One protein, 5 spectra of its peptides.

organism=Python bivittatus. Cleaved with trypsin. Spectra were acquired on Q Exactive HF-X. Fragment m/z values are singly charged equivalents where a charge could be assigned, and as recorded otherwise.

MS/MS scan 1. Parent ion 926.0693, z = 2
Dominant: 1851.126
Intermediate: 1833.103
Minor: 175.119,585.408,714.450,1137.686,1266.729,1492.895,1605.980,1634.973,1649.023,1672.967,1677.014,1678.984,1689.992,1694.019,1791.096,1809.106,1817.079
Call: [TMTpro]-K[TMTpro]REDELILAR [99%]
Peaks accounted for: {"precursor": 1851.126, "b4": 1137.686, "y1": 175.119, "y6": 714.450, "b9": 1677.014, "b7": 1492.895, "b8": 1605.980, "y5": 585.408, "b5": 1266.729, "a9": 1649.023}

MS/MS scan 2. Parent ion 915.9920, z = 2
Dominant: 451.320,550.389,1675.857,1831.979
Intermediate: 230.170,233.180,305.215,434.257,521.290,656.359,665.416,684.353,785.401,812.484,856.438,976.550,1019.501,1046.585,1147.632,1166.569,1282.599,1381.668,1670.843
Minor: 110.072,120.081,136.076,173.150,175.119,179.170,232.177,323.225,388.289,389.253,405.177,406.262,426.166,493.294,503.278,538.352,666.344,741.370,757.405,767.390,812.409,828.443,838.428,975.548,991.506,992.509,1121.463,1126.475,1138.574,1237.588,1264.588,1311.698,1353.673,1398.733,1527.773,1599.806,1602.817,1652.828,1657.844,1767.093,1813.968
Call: [TMTpro]-ESYTAYFDVK[TMTpro] [99%]
Peaks accounted for: {"y2": 550.389, "y1": 451.320, "b1": 434.257, "b5": 856.438, "b6": 1019.501, "b4": 785.401, "y4": 812.484, "y3": 665.416, "b2": 521.290, "b3": 684.353, "tag ion": 305.215, "y6": 1046.585, "b7": 1166.569, "a3": 656.359, "y7": 1147.632, "a1": 406.262, "b5-H2O": 838.428, "y5": 975.548, "imm Y": 136.076, "b4-H2O": 767.390, "a5": 828.443, "b3-H2O": 666.344, "a4": 757.405, "a7": 1138.574, "a2": 493.294, "a6": 991.506, "b2-H2O": 503.278, "int YFD": 426.166, "imm F": 120.081}

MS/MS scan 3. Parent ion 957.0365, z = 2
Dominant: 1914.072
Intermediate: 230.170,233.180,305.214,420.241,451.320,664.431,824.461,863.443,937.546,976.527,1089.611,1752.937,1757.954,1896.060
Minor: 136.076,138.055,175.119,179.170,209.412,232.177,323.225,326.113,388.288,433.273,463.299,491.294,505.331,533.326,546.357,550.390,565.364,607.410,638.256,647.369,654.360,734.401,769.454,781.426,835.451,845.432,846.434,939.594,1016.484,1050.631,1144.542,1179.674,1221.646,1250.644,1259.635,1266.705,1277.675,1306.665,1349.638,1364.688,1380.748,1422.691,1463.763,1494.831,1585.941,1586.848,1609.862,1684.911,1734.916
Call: [TMTpro]-DINSEIIC[Carbamidomethyl]GGVK[TMTpro] [99%]
Peaks accounted for: {"y1": 451.320, "b5": 863.443, "b6": 976.527, "y5": 824.461, "b1": 420.241, "b7": 1089.611, "y4": 664.431, "y6": 937.546, "tag ion": 305.214, "b3": 647.369, "b2": 533.326, "y7": 1050.631, "y3": 607.410, "b4": 734.401, "y2": 550.390, "y10": 1380.748, "a5": 835.451, "y8": 1179.674, "y9": 1266.705, "b9": 1306.665, "a2": 505.331, "b5-H2O M+1": 846.434, "b5-H2O": 845.432}

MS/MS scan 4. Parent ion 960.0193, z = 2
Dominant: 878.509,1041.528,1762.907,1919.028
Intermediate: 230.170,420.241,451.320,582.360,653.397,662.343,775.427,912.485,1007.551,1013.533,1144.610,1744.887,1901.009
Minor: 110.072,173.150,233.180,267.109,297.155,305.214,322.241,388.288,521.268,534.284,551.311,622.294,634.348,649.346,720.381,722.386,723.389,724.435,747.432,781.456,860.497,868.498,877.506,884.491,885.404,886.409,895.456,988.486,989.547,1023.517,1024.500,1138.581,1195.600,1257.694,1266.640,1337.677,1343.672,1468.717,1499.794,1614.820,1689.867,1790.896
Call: [TMTpro]-DNQIHEPGAAMK[TMTpro] [99%]
Peaks accounted for: {"y6": 878.509, "precursor": 1919.028, "b6": 1041.528, "b4": 775.427, "b5": 912.485, "b3": 662.343, "y8": 1144.610, "y1": 451.320, "a6": 1013.533, "y7": 1007.551, "b1": 420.241, "y2": 582.360, "y3": 653.397, "a4": 747.432, "a5": 884.491, "y7-H2O": 989.547, "a3": 634.348, "y5": 781.456, "y11": 1499.794, "b9": 1266.640, "b2": 534.284, "b10": 1337.677, "tag ion": 305.214, "y9": 1257.694, "y4": 724.435, "b11": 1468.717, "b6-NH3": 1024.500, "b8": 1195.600, "int HE": 267.109, "b7": 1138.581, "b5-NH3": 895.456, "b6-H2O": 1023.517, "imm H": 110.072, "b6^2": 521.268, "int PGAA": 297.155}

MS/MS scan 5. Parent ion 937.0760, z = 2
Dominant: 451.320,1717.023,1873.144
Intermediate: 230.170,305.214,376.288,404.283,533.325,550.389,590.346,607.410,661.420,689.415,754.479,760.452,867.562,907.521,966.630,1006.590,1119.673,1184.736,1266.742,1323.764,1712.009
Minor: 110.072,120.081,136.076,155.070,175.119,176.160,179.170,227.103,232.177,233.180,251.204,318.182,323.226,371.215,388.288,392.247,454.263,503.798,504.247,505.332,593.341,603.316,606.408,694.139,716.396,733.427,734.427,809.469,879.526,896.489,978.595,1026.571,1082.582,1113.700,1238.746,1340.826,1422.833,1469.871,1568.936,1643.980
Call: [TMTpro]-VEGVAFVLFGVK[TMTpro] [99%]
Peaks accounted for: {"precursor": 1873.144, "y1": 451.320, "b6": 907.521, "b7": 1006.590, "y3": 607.410, "b8": 1119.673, "b1": 404.283, "b5": 760.452, "y4": 754.479, "b4": 689.415, "y5": 867.562, "b2": 533.325, "tag ion": 305.214, "b3": 590.346, "y6": 966.630, "b9": 1266.742, "a4": 661.420, "y8": 1184.736, "a1": 376.288, "y2": 550.389, "b10": 1323.764, "y7": 1113.700, "y10": 1340.826, "imm F": 120.081, "y11": 1469.871, "b11": 1422.833, "a6": 879.526, "a9": 1238.746, "a7": 978.595, "a2": 505.332, "int VAF": 318.182}

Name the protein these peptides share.
Complement C3 (C3, A0A9F2KVZ1).